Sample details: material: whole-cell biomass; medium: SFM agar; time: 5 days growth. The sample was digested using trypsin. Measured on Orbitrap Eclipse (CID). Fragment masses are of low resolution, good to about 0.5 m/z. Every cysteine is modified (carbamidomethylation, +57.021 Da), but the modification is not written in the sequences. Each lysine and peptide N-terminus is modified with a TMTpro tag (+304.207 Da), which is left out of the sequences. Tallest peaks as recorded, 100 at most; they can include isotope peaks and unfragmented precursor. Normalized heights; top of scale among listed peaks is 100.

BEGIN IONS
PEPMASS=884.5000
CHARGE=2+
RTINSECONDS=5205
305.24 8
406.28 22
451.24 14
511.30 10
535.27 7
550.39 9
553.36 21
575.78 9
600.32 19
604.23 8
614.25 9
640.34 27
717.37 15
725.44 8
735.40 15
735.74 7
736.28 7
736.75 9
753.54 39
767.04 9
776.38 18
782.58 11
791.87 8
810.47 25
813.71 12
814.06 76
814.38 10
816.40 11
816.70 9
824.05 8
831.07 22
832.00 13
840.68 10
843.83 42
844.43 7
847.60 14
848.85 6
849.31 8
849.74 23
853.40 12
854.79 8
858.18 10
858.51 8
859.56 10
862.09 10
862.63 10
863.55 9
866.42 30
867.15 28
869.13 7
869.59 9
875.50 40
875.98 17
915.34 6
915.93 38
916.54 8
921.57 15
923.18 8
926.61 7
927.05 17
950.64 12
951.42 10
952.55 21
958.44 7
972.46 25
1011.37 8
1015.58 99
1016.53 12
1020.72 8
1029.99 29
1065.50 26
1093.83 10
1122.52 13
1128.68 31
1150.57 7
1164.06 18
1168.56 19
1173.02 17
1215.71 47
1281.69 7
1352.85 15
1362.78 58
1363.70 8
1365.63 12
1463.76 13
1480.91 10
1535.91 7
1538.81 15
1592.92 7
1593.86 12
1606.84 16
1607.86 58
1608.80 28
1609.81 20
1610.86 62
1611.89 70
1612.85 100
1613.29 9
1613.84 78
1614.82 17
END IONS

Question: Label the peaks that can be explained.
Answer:
600.32	y5
816.40	y7
958.44	y9
1015.58	y10
1128.68	y11
1215.71	y12
1362.78	y13
406.28	b1
553.36	b2
640.34	b3
753.54	b4
810.47	b5
952.55	b7
1168.56	b9
1281.69	b10
1352.85	b11
1480.91	b12
1593.86	b13
535.27	b2-H2O
735.40	b4-H2O
1150.57	b9-H2O
1463.76	b12-NH3
725.44	a4
782.58	a5
875.50	p-H2O^2
1016.53	y10 isotope
1363.70	y13 isotope

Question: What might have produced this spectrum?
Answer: {"TFSIGAASELAQLR": 0.99}

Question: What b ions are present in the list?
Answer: b1, b2, b3, b4, b5, b7, b9, b10, b11, b12 and b13.

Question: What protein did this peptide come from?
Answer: Secreted protein (KY5_2687c, A0A291Q892), residues 54 to 67.

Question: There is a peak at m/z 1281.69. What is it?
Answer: m/z 1281.69 is assigned as b10, that is, the first 10 residues (TFSIGAASEL), charge 1+.

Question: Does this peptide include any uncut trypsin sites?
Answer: Count: 0.